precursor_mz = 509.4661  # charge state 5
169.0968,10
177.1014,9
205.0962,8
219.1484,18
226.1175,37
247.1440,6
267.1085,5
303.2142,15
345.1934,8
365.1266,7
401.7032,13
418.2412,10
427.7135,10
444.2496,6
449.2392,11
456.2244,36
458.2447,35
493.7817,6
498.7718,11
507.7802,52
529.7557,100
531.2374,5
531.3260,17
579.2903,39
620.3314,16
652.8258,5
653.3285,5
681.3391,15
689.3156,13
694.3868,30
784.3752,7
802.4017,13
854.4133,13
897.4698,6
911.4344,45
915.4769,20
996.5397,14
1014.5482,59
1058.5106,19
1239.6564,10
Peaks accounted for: 303.2142 (y2 +RK), 418.2412 (y3 +D), 531.3260 (y4 +L), 694.3868 (y5 +Y), 854.4133 (y6 +C[Carbamidomethyl]), 427.7135 (y6^2), 911.4344 (y7 +G), 456.2244 (y7^2), 1058.5106 (y8 +F), 529.7557 (y8^2), 579.2903 (y9^2 +V), 652.8258 (y10^2 +F), 681.3391 (y11^2 +G), 996.5397 (y17^2), 267.1085 (b2 +EH), 689.3156 (b5 +WVH), 802.4017 (b6 +I), 401.7032 (b6^2), 915.4769 (b7 +L), 458.2447 (b7^2), 1014.5482 (b8 +V), 507.7802 (b8^2), 1239.6564 (b11 +PAG), 620.3314 (b11^2), 784.3752 (b6-H2O), 897.4698 (b7-H2O), 449.2392 (b7-H2O^2), 498.7718 (b8-H2O^2), 169.0968 (internal-PA), 177.1014 (internal-GF-CO), 205.0962 (internal-GF), 219.1484 (internal-FV-CO), 226.1175 (internal-PAG), 247.1440 (internal-FV), 365.1266 (internal-FGC[Carbamidomethyl]), 653.3285 (y10^2 iso1)
Best hit: EHWVHILVPAGFVFGC[Carbamidomethyl]YLDRK, 0.99
Modified residues: carbamidomethylation on C16
Explained intensity: 97%
Cleavages seen: 16 of 20

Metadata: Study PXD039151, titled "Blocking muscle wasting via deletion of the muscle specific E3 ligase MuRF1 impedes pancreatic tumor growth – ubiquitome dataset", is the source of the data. Derived from Mus musculus. Sample details: material: tibialis anterior muscle (pooled); extract: diGly (K-ε-GG) ubiquitin remnant peptide enrichment. Protease: trypsin. Precursors were fragmented using HCD; instrument: Orbitrap Fusion Lumos.